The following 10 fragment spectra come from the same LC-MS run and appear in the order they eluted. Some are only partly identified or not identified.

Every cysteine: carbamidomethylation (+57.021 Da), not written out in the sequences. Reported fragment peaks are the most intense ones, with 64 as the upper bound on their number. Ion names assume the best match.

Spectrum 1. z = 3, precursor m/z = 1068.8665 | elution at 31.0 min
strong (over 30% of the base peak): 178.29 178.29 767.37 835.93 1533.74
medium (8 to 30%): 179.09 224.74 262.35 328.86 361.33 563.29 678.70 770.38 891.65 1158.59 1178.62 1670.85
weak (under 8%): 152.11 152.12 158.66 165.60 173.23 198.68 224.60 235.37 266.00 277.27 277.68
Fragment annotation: nothing assigned
Possible sequences: unidentified

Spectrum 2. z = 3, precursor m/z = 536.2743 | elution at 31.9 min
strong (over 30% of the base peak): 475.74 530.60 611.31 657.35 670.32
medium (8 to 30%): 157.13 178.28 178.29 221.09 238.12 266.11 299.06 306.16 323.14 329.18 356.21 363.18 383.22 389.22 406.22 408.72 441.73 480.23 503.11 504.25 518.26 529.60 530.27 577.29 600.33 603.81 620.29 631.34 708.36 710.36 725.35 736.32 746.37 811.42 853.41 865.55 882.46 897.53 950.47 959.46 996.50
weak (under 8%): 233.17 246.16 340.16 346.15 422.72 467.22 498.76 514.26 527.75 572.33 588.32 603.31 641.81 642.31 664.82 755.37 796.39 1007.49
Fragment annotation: y2 +GR[Methyl] 246.16, y3 +H 383.22, y4 +M 514.26, y5 +P 611.31, y5^2+ 306.16, y6 +N 725.35, y6^2+ 363.18, y7 +A 796.39, y8 +G 853.41, y9 +P 950.47, y9^2+ 475.74, y10 +G 1007.49, y10^2+ 504.25, b4 356.21, b6 +PF 600.33, b7 +G 657.35, b7^2+ 329.18, b9 +PG 811.42, b9^2+ 406.22, b10 +A 882.46, b10^2+ 441.73, b11 +N 996.50, b11^2+ 498.76, y9-NH3^2+ 467.22, a6 572.33, p-H2O^3+ 530.27, p-NH3^3+ 530.60, int PGAN 340.16
Possible sequences:
#1 RAGAPFGPGANPMHGR[Methyl] | fairly confident, 85%
Elemental formula: C69H107N25O18S | Order not fixed by the main ion series: R1-A4, P5-F6, G15-R16

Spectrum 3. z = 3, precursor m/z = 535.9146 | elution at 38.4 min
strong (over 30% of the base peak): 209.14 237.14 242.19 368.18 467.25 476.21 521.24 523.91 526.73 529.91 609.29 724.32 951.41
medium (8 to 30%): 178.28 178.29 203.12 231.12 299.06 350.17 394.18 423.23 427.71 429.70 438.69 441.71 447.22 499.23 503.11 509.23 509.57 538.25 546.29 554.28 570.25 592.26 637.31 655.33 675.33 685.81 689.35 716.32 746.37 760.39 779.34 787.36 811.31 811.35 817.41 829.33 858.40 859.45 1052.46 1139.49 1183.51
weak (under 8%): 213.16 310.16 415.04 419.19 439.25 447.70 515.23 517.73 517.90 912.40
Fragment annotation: y3 +FEK 423.23, y4 +D 538.25, y5 +A 609.29, y6 +D 724.32, y7 +S 811.35, y8^2+ +T[Dehydrated] 447.70, y9 +G 951.41, y9^2+ 476.21, y10 +T 1052.46, y10^2+ 526.73, y11 +S 1139.49, y11^2+ 570.25, b2 +HV 237.14, b3 +M 368.18, b4 +V 467.25, b5 +S 554.28, b6 +T 655.33, b9^2+ +GT[Dehydrated]S 441.71, b10^2+ +D 499.23, b12 +AD 1183.51, b12^2+ 592.26, y8-H2O^2+ 438.69, y10-H2O^2+ 517.73, b3-H2O 350.17, b6-H2O 637.31, a2 209.14, a4 439.25, p-H2O^3+ 529.91, int VM-CO 203.12, int VM 231.12
Possible sequences:
#1 HVMVSTGT[Dehydrated]SDADFEK | leaning, 80%

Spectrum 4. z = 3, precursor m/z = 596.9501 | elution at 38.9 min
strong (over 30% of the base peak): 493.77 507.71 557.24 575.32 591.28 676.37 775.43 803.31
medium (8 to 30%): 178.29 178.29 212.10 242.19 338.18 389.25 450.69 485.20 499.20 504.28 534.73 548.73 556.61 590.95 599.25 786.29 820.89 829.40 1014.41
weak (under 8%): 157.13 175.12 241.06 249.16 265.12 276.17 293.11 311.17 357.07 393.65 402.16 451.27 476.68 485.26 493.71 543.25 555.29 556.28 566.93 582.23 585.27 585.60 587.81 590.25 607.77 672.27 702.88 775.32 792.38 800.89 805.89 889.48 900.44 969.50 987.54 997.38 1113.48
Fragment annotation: y1 +R 175.12, y2 +T 276.17, y3 +I 389.25, y4 +D 504.28, y5 +A 575.32, y6 +T 676.37, y7 +V 775.43, y8 +N 889.48, y9^2+ +P 493.77, y15^2+ 800.89, y16^2+ +G 829.40, b8 803.31, b8^2+ 402.16, b9^2+ +P 450.69, b10 +N 1014.41, b10^2+ 507.71, b11 +V 1113.48, b11^2+ 557.24, b12^2+ +T 607.77, y9-NH3 969.50, y9-NH3^2+ 485.26, y15-NH3^2+ 792.38, y16-NH3^2+ 820.89, b8-NH3 786.29, b8-NH3^2+ 393.65, b10-NH3 997.38, b10-NH3^2+ 499.20, b11-NH3^2+ 548.73, b12-NH3^2+ 599.25, a8 775.32, p-H2O^3+ 590.95, p-NH3^3+ 591.28, int NP 212.10, int PNV 311.17
Possible sequences:
#1 MGGDRDGNPNVTADITR | confident, 99%
Elemental formula: C70H117N25O28S | Order not fixed by the main ion series: G3-N8

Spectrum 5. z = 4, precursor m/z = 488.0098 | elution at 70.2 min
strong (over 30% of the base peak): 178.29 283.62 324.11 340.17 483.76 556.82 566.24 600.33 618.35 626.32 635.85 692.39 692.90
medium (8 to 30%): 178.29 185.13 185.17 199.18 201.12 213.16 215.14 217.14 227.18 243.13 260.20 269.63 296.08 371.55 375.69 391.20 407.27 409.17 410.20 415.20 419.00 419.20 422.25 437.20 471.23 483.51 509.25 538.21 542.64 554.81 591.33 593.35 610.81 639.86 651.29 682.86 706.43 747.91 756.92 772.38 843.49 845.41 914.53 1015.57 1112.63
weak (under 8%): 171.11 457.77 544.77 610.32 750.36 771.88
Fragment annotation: nothing assigned
Possible sequences: not identified

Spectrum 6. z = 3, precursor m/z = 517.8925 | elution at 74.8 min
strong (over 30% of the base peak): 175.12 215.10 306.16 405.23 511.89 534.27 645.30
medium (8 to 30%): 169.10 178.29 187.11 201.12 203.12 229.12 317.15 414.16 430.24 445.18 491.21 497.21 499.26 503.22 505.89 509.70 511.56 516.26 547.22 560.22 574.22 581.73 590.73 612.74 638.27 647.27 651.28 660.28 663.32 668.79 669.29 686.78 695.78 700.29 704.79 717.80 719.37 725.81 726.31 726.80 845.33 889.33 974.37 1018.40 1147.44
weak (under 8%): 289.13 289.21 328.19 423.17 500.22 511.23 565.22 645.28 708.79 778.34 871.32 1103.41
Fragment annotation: y1 +R 175.12, y2 +M 306.16, y3 +V 405.23, y3^2+ 203.12, y4 +E 534.27, y5 +E 663.32, y10^2+ 612.74, y11^2+ +L 669.29, y12^2+ +D 726.80, b2 +VD 215.10, b3 +L 328.19, b9 1018.40, b10 +E 1147.44, y2-NH3 289.13, y4-H2O 516.26, y5-H2O 645.30, y7-H2O 871.32, y8-H2O^2+ 509.70, y9-H2O^2+ 560.22, y11-H2O^2+ 660.28, y12-H2O^2+ 717.80, a2 187.11, p-H2O^3+ 511.89, int LS 201.12, int DL 229.12
Possible sequences:
#1 VDLSTFSDEEVMR plus an aluminium ion in place of three protons (+23.958 Da), site not determined | fairly confident, 90%

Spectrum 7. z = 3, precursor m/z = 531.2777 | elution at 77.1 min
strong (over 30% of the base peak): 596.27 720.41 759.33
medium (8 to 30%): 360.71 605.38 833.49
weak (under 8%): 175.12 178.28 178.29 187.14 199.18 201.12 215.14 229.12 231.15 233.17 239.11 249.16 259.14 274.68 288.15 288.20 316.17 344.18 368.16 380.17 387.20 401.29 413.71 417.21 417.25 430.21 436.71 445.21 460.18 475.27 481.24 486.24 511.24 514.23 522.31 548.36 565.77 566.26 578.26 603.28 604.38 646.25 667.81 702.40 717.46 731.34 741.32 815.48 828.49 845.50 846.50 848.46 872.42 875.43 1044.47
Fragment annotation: y1 +R 175.12, y2 +L 288.20, y3 +L 401.29, y4 +F 548.36, y4^2+ 274.68, y5 +G 605.38, y6 +N[Deamidated] 720.41, y6^2+ 360.71, y7 +I 833.49, y7^2+ 417.25, b2 +HT 239.11, b3 +E 368.16, b4 +I 481.24, b5 +D 596.27, b6 +Y 759.33, b6^2+ 380.17, b7 +I 872.42, b7^2+ 436.71, b9 +N[Deamidated]G 1044.47, b5-H2O 578.26, b6-H2O 741.32, a6 731.34, int ID-CO 201.12, int ID 229.12, int TEI 344.18
Possible sequences:
#1 HTEIDYIN[Deamidated]GFLLR | confident, 99%
Elemental formula: C73H110N18O22 | Order not fixed by the main ion series: H1-T2

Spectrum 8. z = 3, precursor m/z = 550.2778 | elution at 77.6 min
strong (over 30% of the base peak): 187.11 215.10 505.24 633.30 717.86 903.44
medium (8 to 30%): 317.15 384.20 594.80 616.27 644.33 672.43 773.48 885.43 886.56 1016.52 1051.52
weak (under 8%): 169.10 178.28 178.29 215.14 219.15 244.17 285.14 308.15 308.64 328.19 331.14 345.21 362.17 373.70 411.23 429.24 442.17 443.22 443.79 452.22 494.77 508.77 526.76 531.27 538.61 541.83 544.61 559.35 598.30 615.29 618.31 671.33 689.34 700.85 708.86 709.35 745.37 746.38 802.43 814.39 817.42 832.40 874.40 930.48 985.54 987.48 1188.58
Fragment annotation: y5 505.24, y6 +Q 633.30, y6^2+ 317.15, y7 +I 746.38, y7^2+ 373.70, y8 +A 817.42, y10 +FS 1051.52, y11 +H 1188.58, y11^2+ 594.80, y12^2+ +V 644.33, y13^2+ +F 717.86, b2 +DV 215.10, b3 +F 362.17, b5 +VH 598.30, b6 +F 745.37, b7 +S 832.40, b8 +A 903.44, b8^2+ 452.22, b9 +I 1016.52, b9^2+ 508.77, y6-NH3 616.27, y6-NH3^2+ 308.64, y13-H2O^2+ 708.86, y13-NH3^2+ 709.35, b7-H2O 814.39, b8-H2O 885.43, b8-H2O^2+ 443.22, a2 187.11, int HF 285.14, int FVH 384.20, int FVHF 531.27
Possible sequences:
#1 DVFVHFSAIQGN[Ammonia-loss]GFK | leaning, 70%

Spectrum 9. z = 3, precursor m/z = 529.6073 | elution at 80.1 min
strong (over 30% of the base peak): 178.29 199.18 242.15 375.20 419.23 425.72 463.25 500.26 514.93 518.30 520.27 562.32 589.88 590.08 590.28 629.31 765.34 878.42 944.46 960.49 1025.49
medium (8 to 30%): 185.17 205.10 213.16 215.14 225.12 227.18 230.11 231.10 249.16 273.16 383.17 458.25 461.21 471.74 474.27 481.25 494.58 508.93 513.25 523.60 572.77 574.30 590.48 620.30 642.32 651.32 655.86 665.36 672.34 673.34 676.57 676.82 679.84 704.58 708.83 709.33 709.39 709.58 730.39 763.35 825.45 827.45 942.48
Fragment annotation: y4 463.25, y5 +V 562.32, y6 +F 709.39, y12^2+ 673.34, b2 +IQ 242.15, b7 765.34, b8 +L 878.42, b9 +F 1025.49, b2-NH3 225.12, p-H2O^3+ 523.60
Possible sequences:
#1 IQLVGDDLFVTNTK and an aluminium ion in place of three protons (+23.958 Da), position not fixed by the fragments | tentative, 40%

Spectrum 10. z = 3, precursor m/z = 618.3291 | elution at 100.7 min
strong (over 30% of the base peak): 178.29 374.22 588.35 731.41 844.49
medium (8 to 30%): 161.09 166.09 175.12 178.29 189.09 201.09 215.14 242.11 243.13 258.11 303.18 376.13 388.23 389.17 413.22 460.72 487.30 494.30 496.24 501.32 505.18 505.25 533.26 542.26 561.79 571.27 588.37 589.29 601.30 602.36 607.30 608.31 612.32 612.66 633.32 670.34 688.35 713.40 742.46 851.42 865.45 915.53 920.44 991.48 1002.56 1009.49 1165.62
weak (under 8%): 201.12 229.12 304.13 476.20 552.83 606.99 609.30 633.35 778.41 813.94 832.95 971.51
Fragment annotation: y1 +R 175.12, y2 +Q 303.18, y3 +A 374.22, y4 +L 487.30, y5 +T 588.35, y6 +E[Methyl] 731.41, y7 +L 844.49, y8 +A 915.53, y9 +S 1002.56, y10 +Y 1165.62, y15^2+ 832.95, b2 +ST 189.09, b4 +AE 389.17, b5 +S 476.20, b6 +I 589.29, b7 +V 688.35, b8 +Y 851.42, b10 +SA 1009.49, y6-H2O 713.40, b3-H2O 242.11, b6-H2O 571.27, b7-H2O 670.34, b9-H2O 920.44, b10-H2O 991.48, a2 161.09, p-H2O^3+ 612.32, p-NH3^3+ 612.66, int AE 201.09, int SI 201.12, int TL 215.14
Possible sequences:
#1 STAESIVYSALE[Methyl]TLAQR | fairly confident, 90%
Elemental formula: C80H133N21O29 | Order not fixed by the main ion series: S1-T2, A3-E4

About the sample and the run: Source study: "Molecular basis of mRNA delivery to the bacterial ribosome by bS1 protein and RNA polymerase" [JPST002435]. The biological source of the sample is Escherichia coli. The study examines how the 30S ribosomal subunit is recruited to mRNAs by ribosomal protein bS1 and RNA polymerase, combining cryo-EM, single-molecule fluorescence and whole-cell cross-linking mass spectrometry. These runs are peptide size-exclusion fractions of one cross-linked E. coli sample enriched by RNA polymerase (RpoB) pull-down, each injected once or twice. Conditions of this sample: fraction: peptide SEC fraction 11. Enzyme used for proteolysis: trypsin. Fragmentation was carried out by HCD, with Orbitrap Fusion Lumos as the instrument.